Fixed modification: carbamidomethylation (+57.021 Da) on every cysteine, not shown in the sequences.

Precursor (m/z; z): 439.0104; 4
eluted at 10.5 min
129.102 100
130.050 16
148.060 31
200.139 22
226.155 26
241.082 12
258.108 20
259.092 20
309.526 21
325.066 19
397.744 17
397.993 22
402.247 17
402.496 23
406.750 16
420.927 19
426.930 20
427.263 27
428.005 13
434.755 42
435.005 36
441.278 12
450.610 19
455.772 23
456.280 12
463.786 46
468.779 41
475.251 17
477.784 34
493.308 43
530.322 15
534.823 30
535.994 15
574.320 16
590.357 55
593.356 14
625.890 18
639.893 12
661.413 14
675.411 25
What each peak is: 148.060: y1; 475.251: y4; 574.320: y5; 427.263: b8^2; 477.784: b9^2; 590.357: b11^2; 639.893: b12^2; 426.930: b12^3; 675.411: b13^2; 450.610: b13^3; 493.308: b14^3; 535.994: b15^3; 130.050: y1-18; 258.108: y2-18; 259.092: y2-17; 468.779: b9-18^2; 434.755: prec-17^4; 200.139: internal-AK; 226.155: internal-PK; 435.005: prec-17^4 M+1
Best match: RAGKVRGQTPKVAKQE (0.90)
Molecular formula: C74H133N27O22 | Calculated monoisotopic mass: 1752.0118 Da | Precursor mass error: +0.4 ppm | Share of listed intensity explained: 54% | Protein: Ubiquitin-like FUBI-ribosomal protein eS30 fusion protein (FAU, P62861) | Residues: 82-97 | Measured neutral mass: 1752.012 Da | Specificity: one end was not made by the enzyme

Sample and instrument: The sample comes from Homo sapiens. The sample: material: cell lysate affinity pull-down; extract: anti-HA pull-down. Proteolysis: Glu-C. The instrument was Orbitrap Fusion Lumos, and the fragmentation method was HCD.